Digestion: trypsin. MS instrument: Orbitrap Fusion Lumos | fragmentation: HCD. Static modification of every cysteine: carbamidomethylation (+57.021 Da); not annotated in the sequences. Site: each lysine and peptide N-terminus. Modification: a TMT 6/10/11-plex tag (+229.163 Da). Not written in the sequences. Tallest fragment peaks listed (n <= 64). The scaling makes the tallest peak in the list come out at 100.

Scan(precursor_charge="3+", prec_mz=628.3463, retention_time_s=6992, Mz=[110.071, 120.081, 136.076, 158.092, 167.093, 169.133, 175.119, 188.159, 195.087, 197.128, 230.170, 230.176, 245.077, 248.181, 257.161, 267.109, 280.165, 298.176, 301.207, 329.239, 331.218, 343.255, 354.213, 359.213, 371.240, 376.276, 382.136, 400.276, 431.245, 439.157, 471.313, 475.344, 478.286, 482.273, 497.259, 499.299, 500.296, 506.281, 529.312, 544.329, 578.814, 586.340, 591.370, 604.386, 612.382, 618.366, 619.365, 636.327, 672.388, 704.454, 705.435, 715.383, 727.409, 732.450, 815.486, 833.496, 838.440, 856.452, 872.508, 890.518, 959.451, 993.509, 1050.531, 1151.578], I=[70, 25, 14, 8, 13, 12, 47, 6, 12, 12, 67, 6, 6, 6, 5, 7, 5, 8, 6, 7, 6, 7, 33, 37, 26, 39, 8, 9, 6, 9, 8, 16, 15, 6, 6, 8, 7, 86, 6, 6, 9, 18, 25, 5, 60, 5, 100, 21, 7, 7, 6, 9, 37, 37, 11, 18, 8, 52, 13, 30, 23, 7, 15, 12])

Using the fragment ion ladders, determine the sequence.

For the precursor at m/z 628.3463 in charge state 3+, the neutral mass is 1882.017 Da.

The y ladder begins at 19.018 (water plus a proton) and is read from the C-terminus:
y1 175.119: +156.101 = R
y3 371.240: +196.121 = a gap consistent with P + V
y4 499.299: +128.059 = Q
y5 612.382: +113.083 = L/I
y6 727.409: +115.027 = D
y7 856.452: +129.043 = E
y8 993.509: +137.057 = H
y9 1050.531: +57.022 = G
y10 1151.578: +101.047 = T
Subtract the last y ion from the whole peptide (MH+): 731.45 = an unread stretch

b ions, from the N-terminus, starting at a proton (1.007):
b1 359.213: +358.206 = E with the terminal +229.16
b2 506.281: +147.068 = F
b3 619.365: +113.084 = L/I
b4 732.450: +113.085 = L/I
b5 833.496: +101.046 = T
b6 890.518: +57.022 = G

The steps fix EFLLTGHEDLQ[196.121 Da]R, where a mass stands for residues that they leave open. Leu and Ile weigh the same, so both are written L.

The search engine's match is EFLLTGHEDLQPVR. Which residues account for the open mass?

Gap 196.121 -> PV (196.121)
Whole peptide: calculated 1882.015 Da, measured 1882.017.

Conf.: 0.99
Annotated peaks: immonium H = 110.071 | immonium F = 120.081 | y(1)-NH3 = 158.092 | int(GH-CO) = 167.093 | int(PV-CO) = 169.133 | y(1) = 175.119 | int(GH) = 195.087 | int(PV) = 197.128 | tag ion = 230.170 | int(ED) = 245.077 | y(2)-NH3 = 257.161 | int(HE) = 267.109 | a(1) = 331.218 | y(3)-NH3 = 354.213 | b(1) = 359.213 | y(3) = 371.240 | int(HED) = 382.136 | int(GHED) = 439.157 | a(2) = 478.286 | y(4)-NH3 = 482.273 | y(8)++ = 497.259 | y(4) = 499.299 | b(2) = 506.281 | b(8)++ = 578.814 | a(3) = 591.370 | y(5) = 612.382 | b(3) = 619.365 | b(9)++ = 636.327 | a(4) = 704.454 | y(6) = 727.409 | b(4) = 732.450 | b(5)-H2O = 815.486 | b(5) = 833.496 | y(7)-H2O = 838.440 | y(7) = 856.452 | b(6)-H2O = 872.508 | b(6) = 890.518 | y(8) = 993.509 | y(9) = 1050.531 | y(10) = 1151.578